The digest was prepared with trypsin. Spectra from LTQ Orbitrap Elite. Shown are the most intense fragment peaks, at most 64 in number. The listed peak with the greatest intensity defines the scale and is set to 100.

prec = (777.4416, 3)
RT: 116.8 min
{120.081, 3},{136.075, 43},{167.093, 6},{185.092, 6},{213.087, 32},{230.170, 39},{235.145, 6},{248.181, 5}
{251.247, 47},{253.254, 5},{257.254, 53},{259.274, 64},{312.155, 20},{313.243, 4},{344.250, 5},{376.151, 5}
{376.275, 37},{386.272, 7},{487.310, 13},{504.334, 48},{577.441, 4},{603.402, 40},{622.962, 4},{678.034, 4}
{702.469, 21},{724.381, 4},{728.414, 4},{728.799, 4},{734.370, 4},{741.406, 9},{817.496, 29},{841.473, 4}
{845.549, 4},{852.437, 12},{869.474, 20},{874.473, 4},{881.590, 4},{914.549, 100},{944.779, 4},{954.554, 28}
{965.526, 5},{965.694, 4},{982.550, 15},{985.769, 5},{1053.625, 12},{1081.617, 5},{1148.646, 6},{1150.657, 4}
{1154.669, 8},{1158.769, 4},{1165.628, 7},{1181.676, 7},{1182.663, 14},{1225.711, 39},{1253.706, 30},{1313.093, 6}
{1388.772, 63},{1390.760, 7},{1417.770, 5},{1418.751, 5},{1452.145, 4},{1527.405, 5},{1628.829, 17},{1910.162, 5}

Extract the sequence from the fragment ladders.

The precursor ion at m/z 777.4416 carries charge 3+, so its neutral mass is 2329.303 Da.

y ladder (C-terminus first), start = water + proton (19.018):
y1 376.275: +357.257 = K(+229.16)
y2 504.334: +128.059 = Q
y3 603.402: +99.068 = V
y4 702.469: +99.067 = V
y5 817.496: +115.027 = D
y6 914.549: +97.053 = P
y8 1148.646: +234.097 = a gap that may be A + Y, or F + S, or H + P (this step gives no order)
Interval from the last y ion to the full peptide (MH+): 1181.66 = a stretch of undetermined residues

b series read N-terminus first; origin at a proton (1.007):
b1 386.272: +385.265 = R with the terminal +229.16
b 741.406: +355.134 = a stretch of undetermined residues
b 869.474: +128.068 = Q
b 982.550: +113.076 = L/I
b 1081.617: +99.067 = V
b 1182.663: +101.046 = T
b 1253.706: +71.043 = A

Between the cleavages of b 1253.706 and y 914.549, by the precursor mass: 163.06 = Y

Partial sequence: [+229.1629]-R{355.134}QLVTAYPDVVQK[+229.1629]. Each L may be isoleucine.

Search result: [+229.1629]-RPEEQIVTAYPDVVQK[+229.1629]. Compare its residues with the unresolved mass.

The gap of 355.134 is PEE, calculated 355.138.
The peptide's calculated mass is 2329.305 Da.

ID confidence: confident
Annotated peaks:
y1: 376.28
y2: 504.33
y3: 603.40
y4: 702.47
y5: 817.50
y6: 914.55
y8: 1148.65
b1: 386.27
b4: 741.41
b5: 869.47
b6: 982.55
b7: 1081.62
b8: 1182.66
b9: 1253.71
y2-NH3: 487.31
b4-NH3: 724.38
b5-NH3: 852.44
b6-NH3: 965.53
a5: 841.47
a6: 954.55
a7: 1053.63
a8: 1154.67
a9: 1225.71
int. PD-CO: 185.09
int. PD: 213.09
int. PDV: 312.16
int. YPD: 376.15
imm(Y): 136.08
intact tag: 230.17